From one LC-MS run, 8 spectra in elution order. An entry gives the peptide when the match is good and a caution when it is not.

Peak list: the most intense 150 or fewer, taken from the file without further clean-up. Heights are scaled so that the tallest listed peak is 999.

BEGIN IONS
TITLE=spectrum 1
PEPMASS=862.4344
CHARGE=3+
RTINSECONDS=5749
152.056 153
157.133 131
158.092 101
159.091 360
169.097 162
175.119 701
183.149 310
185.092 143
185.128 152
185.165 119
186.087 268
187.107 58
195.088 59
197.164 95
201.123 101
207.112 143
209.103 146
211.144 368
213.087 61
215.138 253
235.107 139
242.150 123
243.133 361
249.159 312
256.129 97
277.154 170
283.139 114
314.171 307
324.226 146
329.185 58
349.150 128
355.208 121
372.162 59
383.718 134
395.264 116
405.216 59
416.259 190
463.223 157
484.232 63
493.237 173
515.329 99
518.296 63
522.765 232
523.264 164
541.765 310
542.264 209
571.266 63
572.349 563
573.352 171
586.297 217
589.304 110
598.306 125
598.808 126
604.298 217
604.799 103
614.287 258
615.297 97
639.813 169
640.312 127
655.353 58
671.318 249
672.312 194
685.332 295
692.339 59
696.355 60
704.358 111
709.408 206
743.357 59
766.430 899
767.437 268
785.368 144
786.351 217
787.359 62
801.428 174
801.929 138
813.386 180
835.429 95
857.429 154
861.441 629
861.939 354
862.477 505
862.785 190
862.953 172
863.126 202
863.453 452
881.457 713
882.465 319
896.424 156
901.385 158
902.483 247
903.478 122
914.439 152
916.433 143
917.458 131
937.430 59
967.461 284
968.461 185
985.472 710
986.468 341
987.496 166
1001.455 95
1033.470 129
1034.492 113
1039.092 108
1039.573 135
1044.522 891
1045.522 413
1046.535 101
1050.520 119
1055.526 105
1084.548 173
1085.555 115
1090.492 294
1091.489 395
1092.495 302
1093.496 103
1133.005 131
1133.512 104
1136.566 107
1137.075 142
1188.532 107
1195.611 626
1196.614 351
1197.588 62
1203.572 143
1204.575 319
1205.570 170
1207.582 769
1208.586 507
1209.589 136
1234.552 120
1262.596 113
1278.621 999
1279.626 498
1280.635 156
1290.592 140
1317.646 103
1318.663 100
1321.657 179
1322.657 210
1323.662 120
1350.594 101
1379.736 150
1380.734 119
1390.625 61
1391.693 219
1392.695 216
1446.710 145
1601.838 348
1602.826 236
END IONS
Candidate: no confident match
Precursor neutral mass: 2584.281 Da
Several fragments fit a peptide of similar m/z: LEAYHAQTAPLIAYYDGHGVLQR (3+, m/z 862.77): y1 175.119, b2 243.133, b3 314.171, y3 416.259, y4 515.329, y5 572.349, b6 685.332, y6 709.408, y7 766.430, b7 813.386, y8 881.457, b8 914.439, b9 985.472, y9 1044.522, b11 1195.611, y10 1207.582, y11 1278.621, b13 1379.736, y14 1601.838

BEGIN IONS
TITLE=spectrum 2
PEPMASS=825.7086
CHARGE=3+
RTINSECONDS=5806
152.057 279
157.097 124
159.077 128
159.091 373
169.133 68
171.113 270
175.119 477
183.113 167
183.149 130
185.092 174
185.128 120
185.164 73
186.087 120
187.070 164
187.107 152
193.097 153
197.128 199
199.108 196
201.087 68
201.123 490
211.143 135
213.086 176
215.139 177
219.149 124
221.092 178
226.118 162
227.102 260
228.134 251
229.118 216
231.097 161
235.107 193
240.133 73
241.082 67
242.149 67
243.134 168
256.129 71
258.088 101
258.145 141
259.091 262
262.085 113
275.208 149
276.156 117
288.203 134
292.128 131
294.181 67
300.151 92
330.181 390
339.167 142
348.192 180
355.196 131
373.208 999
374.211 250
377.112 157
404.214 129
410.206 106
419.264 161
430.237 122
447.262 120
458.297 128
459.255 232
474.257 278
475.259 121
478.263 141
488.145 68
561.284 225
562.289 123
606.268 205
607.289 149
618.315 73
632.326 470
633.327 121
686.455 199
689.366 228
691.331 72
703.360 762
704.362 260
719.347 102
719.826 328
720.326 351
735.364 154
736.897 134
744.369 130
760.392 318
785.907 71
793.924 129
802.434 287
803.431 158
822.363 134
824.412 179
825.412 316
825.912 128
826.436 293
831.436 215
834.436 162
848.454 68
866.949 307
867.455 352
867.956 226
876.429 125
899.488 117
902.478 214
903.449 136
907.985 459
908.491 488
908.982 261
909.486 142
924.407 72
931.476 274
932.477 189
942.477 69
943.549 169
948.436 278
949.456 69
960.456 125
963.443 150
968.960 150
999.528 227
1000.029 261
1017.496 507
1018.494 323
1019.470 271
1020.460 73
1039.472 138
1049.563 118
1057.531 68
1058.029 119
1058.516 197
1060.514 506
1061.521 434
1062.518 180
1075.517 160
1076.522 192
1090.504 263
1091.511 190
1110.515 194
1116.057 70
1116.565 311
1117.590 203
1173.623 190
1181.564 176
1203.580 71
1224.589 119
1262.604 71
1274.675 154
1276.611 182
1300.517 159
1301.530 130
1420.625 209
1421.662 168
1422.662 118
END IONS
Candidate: no confident match
Precursor neutral mass: 2474.104 Da

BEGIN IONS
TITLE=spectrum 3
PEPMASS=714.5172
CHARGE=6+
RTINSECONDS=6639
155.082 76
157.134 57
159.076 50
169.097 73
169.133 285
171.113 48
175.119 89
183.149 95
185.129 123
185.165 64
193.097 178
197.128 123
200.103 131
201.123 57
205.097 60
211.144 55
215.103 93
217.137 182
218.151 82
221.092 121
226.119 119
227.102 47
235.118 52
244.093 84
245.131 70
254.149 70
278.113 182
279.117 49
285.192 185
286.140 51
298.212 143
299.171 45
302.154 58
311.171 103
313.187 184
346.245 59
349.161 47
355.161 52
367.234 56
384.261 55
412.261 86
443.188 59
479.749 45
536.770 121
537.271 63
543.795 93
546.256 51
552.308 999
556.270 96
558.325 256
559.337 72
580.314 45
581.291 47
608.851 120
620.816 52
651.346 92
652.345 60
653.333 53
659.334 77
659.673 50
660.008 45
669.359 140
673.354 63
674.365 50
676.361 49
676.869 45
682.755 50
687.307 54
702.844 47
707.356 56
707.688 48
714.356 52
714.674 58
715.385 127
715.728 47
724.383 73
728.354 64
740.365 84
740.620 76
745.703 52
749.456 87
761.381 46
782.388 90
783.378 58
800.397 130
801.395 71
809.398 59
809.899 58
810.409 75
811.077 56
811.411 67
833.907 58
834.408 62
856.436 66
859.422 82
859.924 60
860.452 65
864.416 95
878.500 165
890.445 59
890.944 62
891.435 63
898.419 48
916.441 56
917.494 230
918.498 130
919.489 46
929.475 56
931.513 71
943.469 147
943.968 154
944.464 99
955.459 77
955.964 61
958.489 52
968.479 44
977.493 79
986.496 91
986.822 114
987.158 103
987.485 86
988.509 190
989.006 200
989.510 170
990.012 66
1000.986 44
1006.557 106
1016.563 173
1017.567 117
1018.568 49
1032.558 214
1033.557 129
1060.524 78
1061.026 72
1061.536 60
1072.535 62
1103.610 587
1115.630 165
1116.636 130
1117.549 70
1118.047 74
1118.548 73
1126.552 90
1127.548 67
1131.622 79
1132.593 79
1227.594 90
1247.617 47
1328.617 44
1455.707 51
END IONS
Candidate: unknown
Precursor neutral mass: 4281.060 Da

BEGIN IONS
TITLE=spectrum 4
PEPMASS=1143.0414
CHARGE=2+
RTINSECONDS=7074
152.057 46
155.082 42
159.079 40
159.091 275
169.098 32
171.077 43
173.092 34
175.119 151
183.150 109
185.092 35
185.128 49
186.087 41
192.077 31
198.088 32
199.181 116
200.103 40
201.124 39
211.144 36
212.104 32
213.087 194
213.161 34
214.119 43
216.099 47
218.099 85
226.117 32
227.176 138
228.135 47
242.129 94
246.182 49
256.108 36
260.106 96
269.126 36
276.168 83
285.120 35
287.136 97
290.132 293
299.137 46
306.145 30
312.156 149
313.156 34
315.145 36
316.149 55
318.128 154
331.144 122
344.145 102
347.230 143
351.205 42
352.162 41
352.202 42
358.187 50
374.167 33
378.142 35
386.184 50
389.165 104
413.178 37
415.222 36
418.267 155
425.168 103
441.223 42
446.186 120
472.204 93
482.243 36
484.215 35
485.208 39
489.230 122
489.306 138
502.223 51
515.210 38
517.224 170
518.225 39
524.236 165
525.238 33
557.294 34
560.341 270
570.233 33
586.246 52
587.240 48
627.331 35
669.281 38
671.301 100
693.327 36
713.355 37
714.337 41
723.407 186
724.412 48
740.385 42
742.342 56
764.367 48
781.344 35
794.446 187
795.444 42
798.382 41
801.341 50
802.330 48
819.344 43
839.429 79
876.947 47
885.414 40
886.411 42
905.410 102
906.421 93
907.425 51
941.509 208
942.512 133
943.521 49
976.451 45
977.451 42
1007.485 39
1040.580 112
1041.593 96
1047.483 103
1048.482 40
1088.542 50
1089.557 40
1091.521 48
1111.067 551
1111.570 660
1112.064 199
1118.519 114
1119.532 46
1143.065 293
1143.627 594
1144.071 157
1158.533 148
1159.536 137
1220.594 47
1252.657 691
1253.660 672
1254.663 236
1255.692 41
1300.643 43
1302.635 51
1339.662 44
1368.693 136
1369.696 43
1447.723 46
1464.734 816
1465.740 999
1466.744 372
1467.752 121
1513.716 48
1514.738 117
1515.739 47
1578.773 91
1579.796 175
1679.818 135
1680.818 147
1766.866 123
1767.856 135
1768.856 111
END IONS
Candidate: no peptide assigned
Precursor neutral mass: 2284.068 Da
Several fragments fit a peptide of similar m/z: WMAGASTNPDPDVFAYAAATVK (2+, m/z 1142.04): y2 246.182, b2 318.128, y3 347.230, b3 389.165, y4 418.267, b4 446.186, y5 489.306, b5 517.224, y6 560.341, y7 723.407, y8 794.446, b8 819.344, y9 941.509, y10 1040.580, y12 1252.657, y14 1464.734, y15 1578.773, y16 1679.818, y17 1766.866

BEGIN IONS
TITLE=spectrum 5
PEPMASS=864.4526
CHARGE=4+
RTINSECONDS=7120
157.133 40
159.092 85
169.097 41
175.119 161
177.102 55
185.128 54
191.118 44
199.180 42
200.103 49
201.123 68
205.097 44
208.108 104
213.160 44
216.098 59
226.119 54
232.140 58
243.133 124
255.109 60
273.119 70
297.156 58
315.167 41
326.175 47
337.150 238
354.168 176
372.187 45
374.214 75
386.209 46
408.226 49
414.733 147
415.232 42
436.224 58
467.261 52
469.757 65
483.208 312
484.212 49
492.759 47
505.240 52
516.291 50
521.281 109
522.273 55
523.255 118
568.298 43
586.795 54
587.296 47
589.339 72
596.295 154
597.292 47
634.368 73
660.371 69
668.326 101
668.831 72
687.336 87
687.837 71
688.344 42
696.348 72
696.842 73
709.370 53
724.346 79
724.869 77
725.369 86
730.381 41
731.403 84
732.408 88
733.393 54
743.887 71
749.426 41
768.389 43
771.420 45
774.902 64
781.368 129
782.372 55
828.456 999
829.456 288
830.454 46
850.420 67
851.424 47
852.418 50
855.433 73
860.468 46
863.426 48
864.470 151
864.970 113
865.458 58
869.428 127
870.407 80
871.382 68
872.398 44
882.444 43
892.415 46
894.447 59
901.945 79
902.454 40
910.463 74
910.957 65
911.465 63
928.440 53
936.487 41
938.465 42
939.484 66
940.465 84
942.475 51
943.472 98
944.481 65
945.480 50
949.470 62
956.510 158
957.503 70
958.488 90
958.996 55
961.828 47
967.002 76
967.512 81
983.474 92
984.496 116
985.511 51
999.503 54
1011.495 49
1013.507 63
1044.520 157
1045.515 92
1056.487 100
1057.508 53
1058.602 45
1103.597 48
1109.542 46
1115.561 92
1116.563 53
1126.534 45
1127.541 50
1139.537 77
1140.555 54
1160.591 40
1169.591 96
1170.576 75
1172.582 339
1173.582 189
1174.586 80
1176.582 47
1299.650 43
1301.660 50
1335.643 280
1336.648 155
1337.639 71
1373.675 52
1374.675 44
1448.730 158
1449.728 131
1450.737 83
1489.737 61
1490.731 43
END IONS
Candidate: no reliable match
Precursor neutral mass: 3453.781 Da
Several fragments fit a peptide of similar m/z: QPQVSPLKADENTIIGNTVLYGATDGHLFAAGR (4+, m/z 864.20): y1 175.119, b2 226.119, y2 232.140, y4 374.214, y5 521.281, y6 634.368, y9 943.472, y10 1044.520, y11 1115.561, y12 1172.582, y13 1335.643, y14 1448.730

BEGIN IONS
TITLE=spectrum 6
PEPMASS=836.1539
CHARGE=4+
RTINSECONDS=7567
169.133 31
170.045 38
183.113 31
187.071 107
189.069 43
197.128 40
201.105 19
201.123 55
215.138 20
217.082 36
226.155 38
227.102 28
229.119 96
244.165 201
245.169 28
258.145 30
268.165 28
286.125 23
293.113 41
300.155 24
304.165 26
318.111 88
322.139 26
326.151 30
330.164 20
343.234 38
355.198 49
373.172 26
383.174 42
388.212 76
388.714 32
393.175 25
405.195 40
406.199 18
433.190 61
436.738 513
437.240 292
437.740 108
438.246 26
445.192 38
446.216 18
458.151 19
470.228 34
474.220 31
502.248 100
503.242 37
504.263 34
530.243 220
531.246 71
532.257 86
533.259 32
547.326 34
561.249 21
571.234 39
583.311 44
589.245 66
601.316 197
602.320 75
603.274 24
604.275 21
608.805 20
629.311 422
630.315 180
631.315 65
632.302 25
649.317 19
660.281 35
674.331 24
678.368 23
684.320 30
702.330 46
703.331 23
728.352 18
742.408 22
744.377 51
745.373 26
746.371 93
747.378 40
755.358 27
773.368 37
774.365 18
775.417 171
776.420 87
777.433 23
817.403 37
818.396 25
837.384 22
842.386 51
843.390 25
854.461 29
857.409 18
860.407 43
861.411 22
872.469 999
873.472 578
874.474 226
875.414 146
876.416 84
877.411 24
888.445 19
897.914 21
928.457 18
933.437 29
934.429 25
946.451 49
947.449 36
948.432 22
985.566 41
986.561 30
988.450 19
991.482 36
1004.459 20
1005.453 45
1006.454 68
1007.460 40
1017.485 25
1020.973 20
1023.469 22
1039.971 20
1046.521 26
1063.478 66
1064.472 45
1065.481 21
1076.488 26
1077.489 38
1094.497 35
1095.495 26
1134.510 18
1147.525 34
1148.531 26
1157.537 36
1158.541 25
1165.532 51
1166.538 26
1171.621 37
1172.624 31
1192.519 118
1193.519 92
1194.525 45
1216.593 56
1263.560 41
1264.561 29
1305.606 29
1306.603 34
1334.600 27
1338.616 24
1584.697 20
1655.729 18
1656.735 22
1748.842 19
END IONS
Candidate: unassigned
Precursor neutral mass: 3340.586 Da

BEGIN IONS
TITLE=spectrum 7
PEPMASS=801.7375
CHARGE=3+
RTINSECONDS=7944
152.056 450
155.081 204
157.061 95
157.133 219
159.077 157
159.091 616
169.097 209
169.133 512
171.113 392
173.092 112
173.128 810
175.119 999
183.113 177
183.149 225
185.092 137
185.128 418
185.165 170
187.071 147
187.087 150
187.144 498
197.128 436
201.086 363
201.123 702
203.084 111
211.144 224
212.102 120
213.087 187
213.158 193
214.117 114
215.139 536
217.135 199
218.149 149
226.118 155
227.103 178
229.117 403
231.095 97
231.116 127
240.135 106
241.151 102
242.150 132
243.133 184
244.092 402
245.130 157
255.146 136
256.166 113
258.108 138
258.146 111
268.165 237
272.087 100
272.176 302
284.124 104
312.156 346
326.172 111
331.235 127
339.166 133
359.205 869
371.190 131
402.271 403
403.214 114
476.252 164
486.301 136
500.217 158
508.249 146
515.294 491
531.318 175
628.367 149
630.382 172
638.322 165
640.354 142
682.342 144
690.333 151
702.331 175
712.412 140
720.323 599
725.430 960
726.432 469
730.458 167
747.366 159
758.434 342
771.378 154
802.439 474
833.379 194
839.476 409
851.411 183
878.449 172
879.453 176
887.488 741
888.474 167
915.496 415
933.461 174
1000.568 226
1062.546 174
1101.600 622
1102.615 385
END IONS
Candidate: IWSGPFEAEDGITLEQVEALAK (prob. 0.85)
PTMs: none; Precursor neutral mass: 2402.191 Da
Annotation: [(159.091, "imm. W"), (201.123, "y2-17"), (218.149, "y2"), (256.166, "int. ALA"), (272.176, "a2"), (331.235, "y3"), (359.205, "a3"), (371.190, "int. LEQ"), (402.271, "y4"), (531.318, "y5"), (630.382, "y6"), (758.434, "y7"), (887.488, "y8"), (1000.568, "y9"), (1101.600, "y10")]

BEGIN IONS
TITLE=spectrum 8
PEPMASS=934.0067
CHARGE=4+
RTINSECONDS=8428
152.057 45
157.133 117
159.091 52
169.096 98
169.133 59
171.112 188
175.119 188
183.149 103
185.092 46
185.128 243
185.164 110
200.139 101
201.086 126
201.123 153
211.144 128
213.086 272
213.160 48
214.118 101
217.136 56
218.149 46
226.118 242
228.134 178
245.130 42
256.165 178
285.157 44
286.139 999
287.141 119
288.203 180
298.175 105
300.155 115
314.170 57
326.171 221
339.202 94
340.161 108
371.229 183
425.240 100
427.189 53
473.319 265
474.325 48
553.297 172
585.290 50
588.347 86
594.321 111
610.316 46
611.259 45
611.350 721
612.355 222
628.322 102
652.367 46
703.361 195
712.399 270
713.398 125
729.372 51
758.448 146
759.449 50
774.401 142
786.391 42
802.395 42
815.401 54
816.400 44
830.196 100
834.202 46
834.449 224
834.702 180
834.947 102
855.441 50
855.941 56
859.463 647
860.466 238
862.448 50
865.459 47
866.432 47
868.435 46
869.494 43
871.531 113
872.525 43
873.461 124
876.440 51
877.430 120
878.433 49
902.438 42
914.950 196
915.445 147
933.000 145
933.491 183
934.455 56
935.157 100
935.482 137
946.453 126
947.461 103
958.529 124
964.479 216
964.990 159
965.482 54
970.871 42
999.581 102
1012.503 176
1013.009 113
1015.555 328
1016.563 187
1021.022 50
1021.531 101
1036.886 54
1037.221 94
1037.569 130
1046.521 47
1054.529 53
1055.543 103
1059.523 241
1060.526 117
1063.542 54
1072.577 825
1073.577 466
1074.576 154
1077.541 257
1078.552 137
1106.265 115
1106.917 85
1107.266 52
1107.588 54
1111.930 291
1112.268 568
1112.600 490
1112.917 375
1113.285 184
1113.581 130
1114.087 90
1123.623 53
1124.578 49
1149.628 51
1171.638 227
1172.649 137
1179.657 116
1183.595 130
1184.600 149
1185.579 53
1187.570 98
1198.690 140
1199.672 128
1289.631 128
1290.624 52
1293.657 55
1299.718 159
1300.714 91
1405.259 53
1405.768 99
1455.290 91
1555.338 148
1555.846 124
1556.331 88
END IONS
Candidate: not identified
Precursor neutral mass: 3731.998 Da
Several fragments fit a peptide of similar m/z: ALAMTGFNASLPDIVQVGGVFTPPELR (3+, m/z 934.16): y1 175.119, b2 185.128, b3 256.165, y2 288.203, y5 611.350, y6 712.399, y7 859.463, b9 877.430, y9 1015.555, y10 1072.577, b11 1077.541

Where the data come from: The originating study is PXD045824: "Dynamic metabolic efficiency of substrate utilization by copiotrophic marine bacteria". The study covers Alteromonas macleodii and Ruegeria pomeroyi DSS-3. Proteins were proteolysed with trypsin. The instrument was Orbitrap Fusion.